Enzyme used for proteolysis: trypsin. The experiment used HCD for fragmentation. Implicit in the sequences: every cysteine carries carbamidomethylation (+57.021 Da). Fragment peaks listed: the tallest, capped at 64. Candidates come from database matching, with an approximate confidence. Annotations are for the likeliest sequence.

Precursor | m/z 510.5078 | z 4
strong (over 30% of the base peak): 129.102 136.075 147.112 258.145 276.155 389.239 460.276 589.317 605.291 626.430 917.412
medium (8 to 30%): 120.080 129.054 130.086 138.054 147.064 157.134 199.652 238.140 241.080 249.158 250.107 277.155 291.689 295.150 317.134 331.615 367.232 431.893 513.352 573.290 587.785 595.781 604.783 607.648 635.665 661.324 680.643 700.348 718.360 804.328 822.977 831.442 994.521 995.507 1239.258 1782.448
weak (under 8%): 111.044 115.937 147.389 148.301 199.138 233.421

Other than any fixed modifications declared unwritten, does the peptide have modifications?
Yes. The peptide carries the following: oxidation on M2.

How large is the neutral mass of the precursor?
2038.002 Da = 4 × (m/z − 1.00728).

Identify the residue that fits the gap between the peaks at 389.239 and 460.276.
Observed difference: 71.037. Matching residue: alanine (A). Residue mass: 71.037.

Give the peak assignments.
ion	m/z
y1-H2O	129.102
y1-NH3	130.086
immonium Y	136.075
y1	147.112
int(YI-CO)	249.158
y2-H2O	258.145
y2	276.155
int(YI)	277.155
b5++	317.134
y3	389.239
y4	460.276
y5	589.317
b10-H2O++	595.781
b10++	604.783
y15+++	607.648
b11++	661.324
y6-H2O	700.348
y6	718.360
b7	804.328
y7	831.442
b8	917.412

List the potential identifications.
AM(ox)REENGLKYIEEAIEK (confidence 0.99)